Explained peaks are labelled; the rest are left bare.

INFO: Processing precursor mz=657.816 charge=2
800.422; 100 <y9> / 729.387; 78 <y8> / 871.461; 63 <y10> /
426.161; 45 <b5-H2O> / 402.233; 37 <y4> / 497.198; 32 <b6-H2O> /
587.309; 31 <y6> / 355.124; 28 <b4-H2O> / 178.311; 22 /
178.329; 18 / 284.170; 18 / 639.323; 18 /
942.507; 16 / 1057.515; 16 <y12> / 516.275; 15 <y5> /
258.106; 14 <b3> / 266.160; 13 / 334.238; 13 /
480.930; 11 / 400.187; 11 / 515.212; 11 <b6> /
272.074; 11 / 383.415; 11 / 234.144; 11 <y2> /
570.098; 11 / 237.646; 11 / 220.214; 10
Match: EGADAAAAAANPASK (99%)
Calculated mass: 1313.6212 Da; Bond coverage: 8 of 14; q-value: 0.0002; Precursor neutral mass: 1313.617 Da

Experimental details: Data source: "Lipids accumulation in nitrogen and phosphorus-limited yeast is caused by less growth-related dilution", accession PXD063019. The study's record names Yarrowia lipolytica and Rhodotorula toruloides. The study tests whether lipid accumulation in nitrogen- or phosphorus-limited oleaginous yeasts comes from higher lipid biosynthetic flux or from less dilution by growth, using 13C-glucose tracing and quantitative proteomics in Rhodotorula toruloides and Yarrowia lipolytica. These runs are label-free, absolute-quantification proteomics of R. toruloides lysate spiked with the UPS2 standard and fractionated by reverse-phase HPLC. The sample: strain: IFO0880; material: cells; method: label-free data-dependent acquisition, Orbitrap Fusion Lumos. Proteins were cut into peptides with trypsin. The fragments were produced by HCD.